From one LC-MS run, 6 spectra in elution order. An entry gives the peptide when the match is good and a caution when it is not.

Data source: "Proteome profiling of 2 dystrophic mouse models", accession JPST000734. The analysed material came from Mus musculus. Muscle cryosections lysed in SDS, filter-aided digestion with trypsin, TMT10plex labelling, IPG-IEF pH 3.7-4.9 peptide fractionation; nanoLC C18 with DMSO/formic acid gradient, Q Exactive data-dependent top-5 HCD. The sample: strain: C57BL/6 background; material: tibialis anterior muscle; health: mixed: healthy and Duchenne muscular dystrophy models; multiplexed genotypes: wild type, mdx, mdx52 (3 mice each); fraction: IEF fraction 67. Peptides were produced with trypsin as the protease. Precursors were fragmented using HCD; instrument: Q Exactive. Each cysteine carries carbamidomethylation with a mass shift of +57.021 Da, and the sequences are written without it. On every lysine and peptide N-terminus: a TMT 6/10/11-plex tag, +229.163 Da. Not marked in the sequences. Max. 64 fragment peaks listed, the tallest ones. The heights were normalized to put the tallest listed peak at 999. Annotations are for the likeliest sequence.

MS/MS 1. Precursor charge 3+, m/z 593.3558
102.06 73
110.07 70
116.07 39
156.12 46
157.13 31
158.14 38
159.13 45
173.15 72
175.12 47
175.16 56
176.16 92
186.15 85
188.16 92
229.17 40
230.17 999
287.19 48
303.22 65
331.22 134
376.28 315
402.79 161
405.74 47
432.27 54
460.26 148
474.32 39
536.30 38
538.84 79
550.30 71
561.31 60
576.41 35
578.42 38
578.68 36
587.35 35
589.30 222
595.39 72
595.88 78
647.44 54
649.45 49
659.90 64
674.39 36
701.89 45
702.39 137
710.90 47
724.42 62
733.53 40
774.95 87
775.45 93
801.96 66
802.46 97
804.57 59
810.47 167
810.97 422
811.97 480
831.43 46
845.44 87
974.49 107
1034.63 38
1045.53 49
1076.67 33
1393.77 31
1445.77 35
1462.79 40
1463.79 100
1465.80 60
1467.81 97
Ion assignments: no assignments
Potential peptides: unassigned

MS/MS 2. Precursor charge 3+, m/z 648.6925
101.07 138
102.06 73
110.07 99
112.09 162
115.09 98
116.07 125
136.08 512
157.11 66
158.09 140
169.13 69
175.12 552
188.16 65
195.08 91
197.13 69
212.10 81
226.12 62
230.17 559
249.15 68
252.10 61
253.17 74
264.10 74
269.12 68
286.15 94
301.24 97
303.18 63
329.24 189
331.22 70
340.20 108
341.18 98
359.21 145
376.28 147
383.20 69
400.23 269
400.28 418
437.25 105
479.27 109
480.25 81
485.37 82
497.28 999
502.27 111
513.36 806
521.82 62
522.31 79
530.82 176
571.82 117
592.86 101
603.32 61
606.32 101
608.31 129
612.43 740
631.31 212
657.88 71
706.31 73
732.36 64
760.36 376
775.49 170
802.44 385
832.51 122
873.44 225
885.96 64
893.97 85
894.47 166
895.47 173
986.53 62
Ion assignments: 175.12 = y1 +R | 303.18 = y2 +Q | 606.32 = y5 +TTT | 802.44 = y7 +PV | 592.86 = y10^2 +LLR | 359.21 = b1 +E | 502.27 = b2 +E[Methyl] | 631.31 = b3 +E | 760.36 = b4 +E | 873.44 = b5 +L | 986.53 = b6 +L | 571.82 = b7^2 +R | 157.11 = y1-H2O | 158.09 = y1-NH3 | 286.15 = y2-NH3 | 331.22 = a1 | 603.32 = a3 | 732.36 = a4 | 101.07 = Q immonium | 102.06 = E immonium | 112.09 = R-NH3 immonium | 230.17 = intact tag
Potential peptides:
1) EE[Methyl]EELLRPVTTTQR (fairly high, 85%)

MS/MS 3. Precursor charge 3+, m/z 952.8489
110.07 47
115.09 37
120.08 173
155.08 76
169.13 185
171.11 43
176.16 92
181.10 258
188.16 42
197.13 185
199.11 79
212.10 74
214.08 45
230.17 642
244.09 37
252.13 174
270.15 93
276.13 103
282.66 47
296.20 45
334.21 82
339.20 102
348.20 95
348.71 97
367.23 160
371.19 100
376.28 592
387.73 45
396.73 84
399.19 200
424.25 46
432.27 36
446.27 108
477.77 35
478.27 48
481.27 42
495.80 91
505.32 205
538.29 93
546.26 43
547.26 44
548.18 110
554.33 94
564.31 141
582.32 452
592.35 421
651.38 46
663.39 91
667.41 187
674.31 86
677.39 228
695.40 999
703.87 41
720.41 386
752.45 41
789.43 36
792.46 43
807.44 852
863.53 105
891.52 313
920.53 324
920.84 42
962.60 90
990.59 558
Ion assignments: 376.28 = y1 +K | 505.32 = y2 +E | 592.35 = y3 +S | 663.39 = y4 +A | 720.41 = y5 +G | 807.44 = y6 +S | 920.53 = y7 +I | 367.23 = b1 +H | 424.25 = b2 +G | 481.27 = b3 +G | 582.32 = b4 +T | 695.40 = b5 +I | 348.20 = b5^2 | 792.46 = b6 +P | 396.73 = b6^2 | 891.52 = b7 +V | 446.27 = b7^2 | 990.59 = b8 +V | 495.80 = b8^2 | 789.43 = y6-H2O | 564.31 = b4-H2O | 282.66 = b4-H2O^2 | 677.39 = b5-H2O | 339.20 = b5-H2O^2 | 387.73 = b6-H2O^2 | 554.33 = a4 | 667.41 = a5 | 863.53 = a7 | 962.60 = a8 | 169.13 = internal PV-CO | 171.11 = internal PT-CO | 181.10 = internal PT-H2O | 197.13 = internal PV | 199.11 = internal PT | 252.13 = internal PTA-H2O | 270.15 = internal PTA | 296.20 = internal PVV | 399.19 = internal PTAE | 546.26 = internal PTAEF | 110.07 = H immonium | 120.08 = F immonium | 230.17 = intact tag | 348.71 = b5^2 isotope | 547.26 = internal PTAEF isotope
Potential peptides:
1) HGGTIPVVPTAEFQ[Deamidated]DRISGASEK selected as M+1 (medium, 80%)
2) HGGTIPVVPTAEFQDRISGASEK selected as M+2 (very low, 5%)

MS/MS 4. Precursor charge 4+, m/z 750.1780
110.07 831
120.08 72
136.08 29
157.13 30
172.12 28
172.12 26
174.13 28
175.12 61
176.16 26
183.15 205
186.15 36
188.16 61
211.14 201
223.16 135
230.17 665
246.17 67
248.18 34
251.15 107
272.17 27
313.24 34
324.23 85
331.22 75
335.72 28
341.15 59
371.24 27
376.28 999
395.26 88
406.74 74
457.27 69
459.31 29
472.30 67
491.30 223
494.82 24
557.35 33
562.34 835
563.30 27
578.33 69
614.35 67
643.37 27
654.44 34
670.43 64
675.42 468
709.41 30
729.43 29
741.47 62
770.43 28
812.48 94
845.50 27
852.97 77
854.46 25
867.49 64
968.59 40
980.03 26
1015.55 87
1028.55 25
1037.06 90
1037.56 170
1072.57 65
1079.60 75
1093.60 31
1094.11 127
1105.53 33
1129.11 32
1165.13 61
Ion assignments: 376.28 = y1 +K | 491.30 = y2 +D | 562.34 = y3 +A | 675.42 = y4 +I | 812.48 = y5 +H | 406.74 = y5^2 | 852.97 = y13^2 | 1015.55 = y16^2 +PID | 1072.57 = y17^2 +N | 1129.11 = y18^2 +I | 331.22 = b1 +T | 557.35 = b3 +P[Oxidation]I | 670.43 = b4 +L | 741.47 = b5 +A | 980.03 = b16^2 | 1037.06 = b17^2 +N | 1093.60 = b18^2 +L | 1028.55 = b17-NH3^2 | 183.15 = internal PI-CO | 211.14 = internal PI | 223.16 = internal LH-CO | 251.15 = internal LH | 341.15 = internal PEN | 110.07 = H immonium | 230.17 = intact tag | 1037.56 = b17^2 isotope
Potential peptides:
1) TP[Oxidation]ILAINPIDRPGEPENLHIADK (medium, 75%)

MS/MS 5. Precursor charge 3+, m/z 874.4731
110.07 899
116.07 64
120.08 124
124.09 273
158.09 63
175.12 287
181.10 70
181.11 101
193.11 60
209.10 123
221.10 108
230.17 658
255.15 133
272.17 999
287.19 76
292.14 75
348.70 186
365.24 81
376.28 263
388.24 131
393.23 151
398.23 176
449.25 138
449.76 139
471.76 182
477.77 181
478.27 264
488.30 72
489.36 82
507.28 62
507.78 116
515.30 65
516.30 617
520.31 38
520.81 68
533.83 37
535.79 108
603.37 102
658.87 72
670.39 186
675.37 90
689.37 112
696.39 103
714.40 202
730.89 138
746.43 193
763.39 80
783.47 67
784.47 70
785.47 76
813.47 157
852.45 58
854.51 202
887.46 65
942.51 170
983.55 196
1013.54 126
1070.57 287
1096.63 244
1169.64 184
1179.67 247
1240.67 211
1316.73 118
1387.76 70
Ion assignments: 175.12 = y1 +R | 272.17 = y2 +P | 670.39 = y6 | 783.47 = y7 +L | 854.51 = y8 +A | 983.55 = y9 +E | 1096.63 = y10 +I | 287.19 = b1 +G | 388.24 = b2 +T | 516.30 = b3 +Q | 714.40 = b5 +PT | 813.47 = b6 +V | 942.51 = b7 +E | 1013.54 = b8 +A | 1070.57 = b9 +G | 1169.64 = b10 +V | 1240.67 = b11 +A | 689.37 = b12^2 +H | 158.09 = y1-NH3 | 255.15 = y2-NH3 | 1179.67 = y11-CH4SO | 1316.73 = y12-CH4SO | 1387.76 = y13-CH4SO | 696.39 = b5-H2O | 488.30 = a3 | 785.47 = a6 | 181.11 = internal AH-CO | 209.10 = internal AH | 110.07 = H immonium | 230.17 = intact tag | 784.47 = y7 isotope
Potential peptides:
1) GTQPTVEAGVAHM[Oxidation]IEALGVLEPR selected as M+1 (high, 99%)

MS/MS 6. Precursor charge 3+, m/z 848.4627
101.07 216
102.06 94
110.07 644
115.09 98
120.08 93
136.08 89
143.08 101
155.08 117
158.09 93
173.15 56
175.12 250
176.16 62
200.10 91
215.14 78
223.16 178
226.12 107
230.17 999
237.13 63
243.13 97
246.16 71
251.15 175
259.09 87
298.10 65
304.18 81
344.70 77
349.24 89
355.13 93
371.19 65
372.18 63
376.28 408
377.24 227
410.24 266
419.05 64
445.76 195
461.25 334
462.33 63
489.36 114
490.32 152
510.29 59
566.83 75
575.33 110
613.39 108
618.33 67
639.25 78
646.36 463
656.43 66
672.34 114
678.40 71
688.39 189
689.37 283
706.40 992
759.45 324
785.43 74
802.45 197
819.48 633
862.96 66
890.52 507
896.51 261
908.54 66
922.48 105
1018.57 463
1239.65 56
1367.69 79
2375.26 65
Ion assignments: 175.12 = y1 +R | 246.16 = y2 +A | 618.33 = y5 +RSQ[Deamidated] | 689.37 = y6 +A | 802.45 = y7 +L | 377.24 = b1 +F | 490.32 = b2 +L | 706.40 = b4 +SE | 819.48 = b5 +L | 890.52 = b6 +A | 1018.57 = b7 +Q | 158.09 = y1-NH3 | 672.34 = y6-NH3 | 785.43 = y7-NH3 | 922.48 = y8-NH3 | 688.39 = b4-H2O | 349.24 = a1 | 462.33 = a2 | 678.40 = a4 | 200.10 = internal AQ | 215.14 = internal EL-CO | 223.16 = internal HL-CO | 237.13 = internal VH | 243.13 = internal EL | 251.15 = internal HL | 259.09 = internal EE | 371.19 = internal QLE | 372.18 = internal LEE | 101.07 = Q immonium | 102.06 = E immonium | 110.07 = H immonium | 120.08 = F immonium | 230.17 = intact tag
Potential peptides:
1) FLSELAQLEENVHLARSQ[Deamidated]AR selected as M+2 (fairly high, 90%)